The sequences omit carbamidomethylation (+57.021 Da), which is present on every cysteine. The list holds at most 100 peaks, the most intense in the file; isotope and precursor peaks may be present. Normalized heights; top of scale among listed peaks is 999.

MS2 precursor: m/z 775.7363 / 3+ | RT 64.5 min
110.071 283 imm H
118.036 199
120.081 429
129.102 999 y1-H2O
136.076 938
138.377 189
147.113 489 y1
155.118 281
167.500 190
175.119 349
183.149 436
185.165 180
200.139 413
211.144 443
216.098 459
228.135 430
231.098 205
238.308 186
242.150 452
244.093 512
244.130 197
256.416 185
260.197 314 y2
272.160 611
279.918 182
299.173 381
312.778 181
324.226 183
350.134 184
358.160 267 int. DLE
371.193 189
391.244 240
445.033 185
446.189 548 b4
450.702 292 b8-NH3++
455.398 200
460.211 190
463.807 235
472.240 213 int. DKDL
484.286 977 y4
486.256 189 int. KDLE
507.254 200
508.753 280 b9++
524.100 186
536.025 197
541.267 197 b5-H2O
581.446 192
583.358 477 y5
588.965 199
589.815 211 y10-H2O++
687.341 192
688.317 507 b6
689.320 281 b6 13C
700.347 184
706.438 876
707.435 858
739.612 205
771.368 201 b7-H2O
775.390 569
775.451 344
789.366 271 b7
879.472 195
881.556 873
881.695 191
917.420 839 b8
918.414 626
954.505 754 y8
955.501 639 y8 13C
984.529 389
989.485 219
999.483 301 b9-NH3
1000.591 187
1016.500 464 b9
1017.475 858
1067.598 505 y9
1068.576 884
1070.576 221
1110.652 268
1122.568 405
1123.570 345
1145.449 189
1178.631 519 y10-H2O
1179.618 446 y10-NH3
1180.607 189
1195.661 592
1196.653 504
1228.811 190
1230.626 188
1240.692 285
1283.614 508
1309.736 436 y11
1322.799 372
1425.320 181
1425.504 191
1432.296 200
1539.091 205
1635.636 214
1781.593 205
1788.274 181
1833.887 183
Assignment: SDKDLETQVIQ(deam)LNEQVHSLK (prob. 80%) / SDKDLETQVIQLNEQVHSLK via the M+1 peak (prob. 5%) / another sequence or form (prob. 15%)
A deamidated peptide is hard to tell from a heavier isotope of the unmodified one.
Protein match: Microtubule-associated protein RP/EB family member 2 (MAPRE2, Q15555); Location: 236-255

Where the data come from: Origin (species): Homo sapiens. Sample details: clinical group: histologically normal; time: adult; material: platelets; extract: SDS-PAGE gel protein fractionation; method: gel fractionation, LTQ Orbitrap Elite; fraction: 14. The digest was prepared with trypsin. Fragmentation = HCD.